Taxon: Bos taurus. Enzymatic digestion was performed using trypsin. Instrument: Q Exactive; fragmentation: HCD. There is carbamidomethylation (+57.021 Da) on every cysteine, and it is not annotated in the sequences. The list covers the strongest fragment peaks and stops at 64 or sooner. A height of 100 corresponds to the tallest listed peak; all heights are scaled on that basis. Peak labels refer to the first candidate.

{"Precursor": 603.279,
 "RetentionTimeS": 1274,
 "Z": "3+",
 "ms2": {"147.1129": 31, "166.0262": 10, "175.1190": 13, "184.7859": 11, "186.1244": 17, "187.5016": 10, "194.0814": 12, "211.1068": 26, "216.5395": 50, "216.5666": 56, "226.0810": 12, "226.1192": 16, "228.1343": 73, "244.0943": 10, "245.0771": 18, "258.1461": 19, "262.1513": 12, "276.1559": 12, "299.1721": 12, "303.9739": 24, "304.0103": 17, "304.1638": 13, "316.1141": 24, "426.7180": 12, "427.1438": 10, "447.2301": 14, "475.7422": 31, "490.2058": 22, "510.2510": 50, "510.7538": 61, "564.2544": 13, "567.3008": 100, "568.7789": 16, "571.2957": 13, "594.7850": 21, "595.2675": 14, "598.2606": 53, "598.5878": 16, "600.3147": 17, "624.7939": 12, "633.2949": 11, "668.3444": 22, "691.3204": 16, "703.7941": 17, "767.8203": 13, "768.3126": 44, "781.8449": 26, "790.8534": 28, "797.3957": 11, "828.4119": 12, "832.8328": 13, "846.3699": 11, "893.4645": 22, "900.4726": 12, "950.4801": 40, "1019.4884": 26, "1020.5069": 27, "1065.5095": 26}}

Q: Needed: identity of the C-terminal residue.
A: The residue is arginine (R).

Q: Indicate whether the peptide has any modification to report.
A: None to report.

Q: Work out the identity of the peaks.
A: 175.1190 y1+ +R | 262.1513 y2+ +S | 567.3008 y5+ +PHA | 668.3444 y6+ +T | 893.4645 y8+ +PQ | 447.2301 y8++ | 950.4801 y9+ +G | 475.7422 y9++ | 1065.5095 y10+ +D | 568.7789 y11++ +A | 633.2949 y12++ +E | 790.8534 y15++ +AED | 228.1343 b2+ +VQ | 299.1721 b3+ +A | 624.7939 y12-NH3++ | 781.8449 y15-H2O++ | 846.3699 y16-NH3++ | 211.1068 b2-NH3+ | 244.0943 internal-ADG | 316.1141 internal-AED

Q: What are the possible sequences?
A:
1) VQAEDEADGPQTPHASR (0.99)

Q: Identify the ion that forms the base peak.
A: The signal at m/z 567.3008 corresponds to y5+, namely the last 5 residues (PHASR), charge 1+.